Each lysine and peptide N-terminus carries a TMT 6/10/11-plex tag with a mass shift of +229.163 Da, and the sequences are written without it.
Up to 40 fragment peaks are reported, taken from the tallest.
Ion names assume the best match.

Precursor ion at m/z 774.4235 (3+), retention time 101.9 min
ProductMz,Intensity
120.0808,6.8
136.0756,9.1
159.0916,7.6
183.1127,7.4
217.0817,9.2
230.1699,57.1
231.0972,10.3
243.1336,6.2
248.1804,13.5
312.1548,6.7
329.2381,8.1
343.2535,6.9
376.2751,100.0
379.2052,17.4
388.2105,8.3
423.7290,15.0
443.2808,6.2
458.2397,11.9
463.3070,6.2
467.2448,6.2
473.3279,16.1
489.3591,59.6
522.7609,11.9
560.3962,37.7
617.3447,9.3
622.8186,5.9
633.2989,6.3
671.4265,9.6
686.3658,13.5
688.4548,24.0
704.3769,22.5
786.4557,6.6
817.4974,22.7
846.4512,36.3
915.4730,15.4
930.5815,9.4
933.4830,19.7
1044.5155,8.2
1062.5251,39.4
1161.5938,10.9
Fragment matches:
- y1, 376.2751
- y2, 489.3591
- y3, 560.3962
- y4, 688.4548
- y5, 817.4974
- y6, 930.5815
- b1, 329.2381
- b2, 443.2808
- b4, 617.3447
- b5, 704.3769
- b7, 846.4512
- b8, 933.4830
- b9, 1062.5251
- b10, 1161.5938
- y4-NH3, 671.4265
- b5-H2O, 686.3658
- b8-H2O, 915.4730
- b9-H2O, 1044.5155
- internal SE, 217.0817
- internal TE, 231.0972
- internal EL, 243.1336
- cleaved tag, 230.1699
Interpretation: VNSSSAASEVTELEQAIK, 99%
Modifications: only the fixed ones | Calculated mass: 2320.2528 Da | Precursor neutral mass: 2320.249 Da | Order taken from the database: T11-E12

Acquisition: The sample was sourced from Drosophila melanogaster. The proteins underwent trypsin digestion. MS instrument: Orbitrap Fusion | fragmentation: HCD.